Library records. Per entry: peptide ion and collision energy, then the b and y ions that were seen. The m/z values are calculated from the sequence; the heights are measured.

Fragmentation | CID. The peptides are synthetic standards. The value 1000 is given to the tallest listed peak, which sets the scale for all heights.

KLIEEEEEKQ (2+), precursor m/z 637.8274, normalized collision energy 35
1128.578 1000 <b9>
1000.483 920 <b8>
871.441 540 <b7>
1033.468 490 <y8>
1146.552 370 <y9>
920.384 340 <y7>
791.342 240 <y6>
404.214 210 <y3>
742.398 190 <b6>
613.356 160 <b5>
275.171 140 <y2>
355.270 140 <b3>
662.299 140 <y5>
484.313 130 <b4>
573.780 120 <y9(2+)>
533.257 100 <y4>
242.186 70 <b2>
517.238 50 <y8(2+)>
564.793 50 <b9(2+)>
371.703 20 <b6(2+)>
500.745 20 <b8(2+)>

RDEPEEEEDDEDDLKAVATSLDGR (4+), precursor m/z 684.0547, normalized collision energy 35
958.387 1000 <b16(2+)>
672.284 703 <b17(3+)>
648.331 531 <y6>
1007.922 531 <b17(2+)>
729.645 516 <b19(3+)>
719.368 406 <y7>
860.405 391 <y16(2+)>
460.251 359 <y4>
627.273 359 <b5>
922.869 344 <b15(2+)>
639.261 328 <b16(3+)>
547.283 312 <y5>
924.927 281 <y17(2+)>
1043.440 266 <b18(2+)>
796.350 250 <b21(3+)>
695.963 234 <b18(3+)>
758.656 234 <b20(3+)>
347.167 188 <y3>
756.316 188 <b6>
858.821 172 <b14(2+)>
616.953 156 <y17(3+)>
745.378 156 <y14(2+)>
802.279 156 <b13(2+)>
859.703 156 <y23(3+)>
509.288 141 <y10(2+)>
885.358 141 <b7>
507.704 125 <b8(2+)>
565.218 125 <b9(2+)>
615.582 125 <b15(3+)>
623.344 125 <y12(2+)>
232.140 109 <y2>
401.178 109 <b3>
443.183 109 <b7(2+)>
834.693 109 <b22(3+)>
1017.569 109 <y10>
565.830 94 <y11(2+)>
622.731 94 <b10(2+)>
659.968 94 <y18(3+)>
818.437 94 <y8>
498.231 78 <b4>
702.982 78 <y19(3+)>
744.766 78 <b12(2+)>
778.347 78 <y21(3+)>
802.892 62 <y15(2+)>
853.700 62 <b23(3+)>
889.474 62 <y9>
1014.401 62 <b8>
1129.428 62 <b9>
314.140 47 <b5(2+)>
324.669 47 <y6(2+)>
360.188 47 <y7(2+)>
409.722 47 <y8(2+)>
445.241 47 <y9(2+)>
573.939 47 <y16(3+)>
1093.964 47 <b19(2+)>
272.135 31 <b2>
378.662 31 <b6(2+)>
415.898 31 <y12(3+)>
454.240 31 <y13(3+)>
821.361 31 <y22(3+)>
989.448 31 <y18(2+)>
1053.969 31 <y19(2+)>
1118.490 31 <y20(2+)>
274.145 16 <y5(2+)>
1137.480 16 <b20(2+)>

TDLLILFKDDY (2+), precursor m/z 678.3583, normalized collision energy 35
669.418 1000 <b6>
587.821 620 <b10(2+)>
800.383 320 <y6>
687.298 270 <y5>
443.250 240 <b4>
556.334 240 <b5>
1174.635 170 <b10>
913.467 160 <y7>
1026.551 110 <y8>
540.230 100 <y4>
330.166 80 <b3>
816.487 80 <b7>
513.779 60 <y8(2+)>
1059.609 60 <b9>
944.582 40 <b8>
217.082 30 <b2>
297.108 30 <y2>
530.308 30 <b9(2+)>
412.135 20 <y3>
457.237 20 <y7(2+)>
472.794 20 <b8(2+)>
627.834 20 <y10(2+)>